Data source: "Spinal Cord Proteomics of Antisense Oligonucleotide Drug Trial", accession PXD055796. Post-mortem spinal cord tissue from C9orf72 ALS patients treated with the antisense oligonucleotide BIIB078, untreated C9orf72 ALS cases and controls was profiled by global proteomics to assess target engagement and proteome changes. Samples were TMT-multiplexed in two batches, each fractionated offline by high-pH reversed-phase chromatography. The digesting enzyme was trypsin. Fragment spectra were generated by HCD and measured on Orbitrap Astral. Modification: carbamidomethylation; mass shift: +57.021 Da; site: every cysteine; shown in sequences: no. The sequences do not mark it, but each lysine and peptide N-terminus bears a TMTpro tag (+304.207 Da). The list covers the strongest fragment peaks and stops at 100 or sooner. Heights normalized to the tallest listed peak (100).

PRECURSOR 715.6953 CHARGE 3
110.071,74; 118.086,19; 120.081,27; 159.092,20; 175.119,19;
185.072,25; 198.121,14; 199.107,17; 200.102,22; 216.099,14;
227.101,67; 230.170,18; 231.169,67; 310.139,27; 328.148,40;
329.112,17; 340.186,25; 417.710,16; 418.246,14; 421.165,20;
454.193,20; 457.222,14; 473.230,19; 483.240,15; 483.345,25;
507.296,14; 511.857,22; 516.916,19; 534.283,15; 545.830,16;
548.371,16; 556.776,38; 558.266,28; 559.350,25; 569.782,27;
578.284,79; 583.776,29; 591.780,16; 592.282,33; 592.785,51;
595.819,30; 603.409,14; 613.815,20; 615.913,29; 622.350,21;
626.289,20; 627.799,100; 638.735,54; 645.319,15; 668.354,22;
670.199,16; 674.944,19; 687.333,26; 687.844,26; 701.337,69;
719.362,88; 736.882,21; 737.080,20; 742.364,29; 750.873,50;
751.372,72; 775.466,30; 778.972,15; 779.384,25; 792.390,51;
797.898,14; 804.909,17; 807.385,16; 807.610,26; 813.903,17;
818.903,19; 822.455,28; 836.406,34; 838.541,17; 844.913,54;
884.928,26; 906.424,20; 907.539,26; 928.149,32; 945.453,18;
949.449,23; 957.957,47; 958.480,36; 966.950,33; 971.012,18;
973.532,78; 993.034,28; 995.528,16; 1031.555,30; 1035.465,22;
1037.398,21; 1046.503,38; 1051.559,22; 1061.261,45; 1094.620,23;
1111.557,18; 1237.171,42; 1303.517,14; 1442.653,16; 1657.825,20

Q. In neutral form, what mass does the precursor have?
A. 2144.064 Da, calculated as (m/z − 1.00728) × 3.

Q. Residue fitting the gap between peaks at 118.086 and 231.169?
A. The spacing comes out at 113.083. That corresponds to leucine or isoleucine (L/I), residue mass 113.084.

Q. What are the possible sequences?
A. NDANPETHAFVTSPEIV
Confidence: near certain

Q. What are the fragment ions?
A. {"627.799": "b9++", "719.362": "b4", "110.071": "imm(H)", "751.372": "b11++ isotope", "701.337": "b10++", "231.169": "y2", "844.913": "b13++", "792.390": "b12-H2O++", "750.873": "b11++", "957.957": "b15++", "328.148": "int(PET)", "1046.503": "b7", "836.406": "b13-NH3++", "592.282": "b8++", "583.776": "b8-NH3++", "742.364": "b11-NH3++", "310.139": "int(PET-H2O)", "120.081": "imm(F)", "884.928": "b14-NH3++", "340.186": "int(PEI)", "949.449": "b15-NH3++", "118.086": "y1", "945.453": "b6", "534.283": "b2", "797.898": "y15-NH3++"}

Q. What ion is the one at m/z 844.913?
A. Assignment for m/z 844.913: b13++, i.e. the first 13 residues (NDANPETHAFVTS), charge 2+.

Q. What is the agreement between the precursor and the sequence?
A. Calculated m/z: 715.6976; error: -3.3 ppm.